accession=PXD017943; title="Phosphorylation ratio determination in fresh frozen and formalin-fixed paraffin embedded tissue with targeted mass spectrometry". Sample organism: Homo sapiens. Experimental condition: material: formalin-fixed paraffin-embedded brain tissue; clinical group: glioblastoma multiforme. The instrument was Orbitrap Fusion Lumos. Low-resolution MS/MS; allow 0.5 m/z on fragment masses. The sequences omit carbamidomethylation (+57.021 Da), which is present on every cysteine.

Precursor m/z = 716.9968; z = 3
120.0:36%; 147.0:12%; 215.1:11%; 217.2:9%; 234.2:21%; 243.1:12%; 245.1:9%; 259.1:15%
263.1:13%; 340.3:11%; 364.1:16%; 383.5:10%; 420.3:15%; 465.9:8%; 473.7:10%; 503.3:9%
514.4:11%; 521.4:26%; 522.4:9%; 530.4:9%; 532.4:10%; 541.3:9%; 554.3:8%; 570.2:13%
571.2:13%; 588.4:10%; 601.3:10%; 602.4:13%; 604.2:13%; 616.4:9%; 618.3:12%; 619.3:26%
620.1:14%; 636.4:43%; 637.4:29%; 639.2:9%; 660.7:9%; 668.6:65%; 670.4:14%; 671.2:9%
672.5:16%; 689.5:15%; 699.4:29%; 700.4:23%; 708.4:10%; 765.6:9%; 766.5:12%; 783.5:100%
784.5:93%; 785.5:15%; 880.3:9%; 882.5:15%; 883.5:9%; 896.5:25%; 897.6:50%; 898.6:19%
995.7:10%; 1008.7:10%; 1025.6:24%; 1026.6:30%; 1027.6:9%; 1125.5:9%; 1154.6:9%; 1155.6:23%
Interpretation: S[+79.9663]PVQFENLEEIFDTSVSK
Confidence: 99%
PTMs: phosphorylation on S1
Formula: C92H142N21O36P
Matched intensity: 47%
Source protein: Dystonin (DST, Q03001)
Location: 2919-2936
Species: Homo sapiens
Neutral mass: 2147.969 Da
Order not fixed by the main ion series: S1-V3, Q4-N7, S15-V16
Fragment annotation: 120.0: immonium F; 147.0: y1; 217.2: y2-NH3; 234.2: y2; 364.1: b3; 420.3: y4; 521.4: y5; 522.4: y5 13C; 541.3: b5-H3PO4; 619.3: y6-NH3; 636.4: y6; 670.4: b6-H3PO4; 708.4: b12-H3PO4++; 783.5: y7; 882.5: b7; 883.5: b7 13C; 896.5: y8; 897.6: b8-H3PO4; 898.6: b8-H3PO4 13C; 1025.6: y9; 1026.6: b9-H3PO4; 1027.6: b9-H3PO4 13C; 1154.6: y10; 1155.6: b10-H3PO4